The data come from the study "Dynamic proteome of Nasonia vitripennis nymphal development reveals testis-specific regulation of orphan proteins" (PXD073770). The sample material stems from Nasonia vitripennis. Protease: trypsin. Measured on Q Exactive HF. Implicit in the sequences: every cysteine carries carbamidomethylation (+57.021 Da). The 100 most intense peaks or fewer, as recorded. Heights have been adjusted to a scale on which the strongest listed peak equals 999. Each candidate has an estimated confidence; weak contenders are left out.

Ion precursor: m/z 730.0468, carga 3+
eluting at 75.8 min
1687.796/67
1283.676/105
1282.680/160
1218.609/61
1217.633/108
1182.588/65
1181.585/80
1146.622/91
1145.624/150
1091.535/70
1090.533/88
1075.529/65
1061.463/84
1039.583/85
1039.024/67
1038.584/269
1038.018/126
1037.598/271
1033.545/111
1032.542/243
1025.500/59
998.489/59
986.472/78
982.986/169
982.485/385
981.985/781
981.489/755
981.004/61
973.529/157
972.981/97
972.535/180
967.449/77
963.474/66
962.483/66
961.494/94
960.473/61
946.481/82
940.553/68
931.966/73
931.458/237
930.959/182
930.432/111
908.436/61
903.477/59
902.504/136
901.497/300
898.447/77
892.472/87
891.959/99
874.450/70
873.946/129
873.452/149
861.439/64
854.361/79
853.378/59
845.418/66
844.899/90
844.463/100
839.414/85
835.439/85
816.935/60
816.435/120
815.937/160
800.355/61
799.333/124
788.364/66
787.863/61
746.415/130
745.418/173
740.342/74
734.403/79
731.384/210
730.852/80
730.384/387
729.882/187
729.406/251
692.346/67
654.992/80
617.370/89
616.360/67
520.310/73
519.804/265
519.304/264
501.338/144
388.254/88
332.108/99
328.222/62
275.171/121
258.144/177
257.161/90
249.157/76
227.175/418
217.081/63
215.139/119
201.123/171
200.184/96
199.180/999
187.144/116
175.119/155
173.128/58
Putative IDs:
1. LLTDDYGKHLMGVEDLLQK [99%]
Mods: none | Formula: C97H158N24O31S | Calculated monoisotopic mass: 2187.1246 Da | Matched intensity: 57% | Bonds covered: 16 of 18 | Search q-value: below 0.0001 | Neutral mass: 2187.119 Da | Stretches of unproven order: G7-K8, Q18-K19
Assigned peaks: a2+ 199.180, y17++ iso1 981.985, y17++ 981.489, b2+ 227.175, y17++ iso2 982.485, y8+ 901.497, y9+ 1032.542, y16++ iso1 931.458, y16++ 930.959, y2-NH3+ 258.144, y6+ 745.418, y17++ iso3 982.986, y11+ 1282.680, y14++ 815.937, y10+ 1145.624, y15++ 873.452, y4+ 501.338, y8+ iso1 902.504, y6+ iso1 746.415, y15++ iso1 873.946, y18++ 1038.018, y2+ 275.171, y14++ iso1 816.435, int(LT) 215.139, int(LT-CO) 187.144, y9+ iso1 1033.545, y11+ iso1 1283.676, y7+ 844.463, int(TDD) 332.108, y17-NH3++ 972.981, a2+ iso1 200.184, y10+ iso1 1146.622, y2-H2O+ 257.161, y3+ 388.254, y13++ 734.403, y16++ iso2 931.966, y15++ iso2 874.450, b15+ 1687.796, y5+ 616.360, int(TD) 217.081, b3+ 328.222, y14++ iso2 816.935, b9-H2O+ 1025.500